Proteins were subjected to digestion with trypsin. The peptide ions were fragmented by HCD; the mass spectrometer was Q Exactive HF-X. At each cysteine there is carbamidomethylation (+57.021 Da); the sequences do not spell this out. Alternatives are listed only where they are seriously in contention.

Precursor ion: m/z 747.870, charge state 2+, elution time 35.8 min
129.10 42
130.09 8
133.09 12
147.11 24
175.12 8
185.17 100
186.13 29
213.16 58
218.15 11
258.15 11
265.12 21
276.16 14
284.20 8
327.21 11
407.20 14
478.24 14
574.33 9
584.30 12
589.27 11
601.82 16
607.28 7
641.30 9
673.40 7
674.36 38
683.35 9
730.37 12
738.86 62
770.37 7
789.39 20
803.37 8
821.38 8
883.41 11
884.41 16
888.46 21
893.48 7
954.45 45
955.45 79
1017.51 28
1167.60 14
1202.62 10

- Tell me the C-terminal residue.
  Lysine, i.e. K.

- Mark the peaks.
  m/z 147.11: y1 +K
m/z 276.16: y2 +E
m/z 407.20: y3 +M
m/z 674.36: y6 +GPL
m/z 789.39: y7 +D
m/z 888.46: y8 +V
m/z 1017.51: y9 +E
m/z 1202.62: y11 +GK
m/z 601.82: y11(2+)
m/z 683.35: y12(2+) +Y
m/z 478.24: b4
m/z 607.28: b5 +E
m/z 821.38: b7 +VD
m/z 129.10: y1-H2O
m/z 130.09: y1-NH3
m/z 258.15: y2-H2O
m/z 589.27: b5-H2O
m/z 803.37: b7-H2O
m/z 265.12: a2
m/z 738.86: p-H2O(2+)
m/z 186.13: int(GK)

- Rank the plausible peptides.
  EYGKEVDGPLMEK (0.99)

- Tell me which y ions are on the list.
  y1, y2, y3, y6, y7, y8, y9, y11 and y12.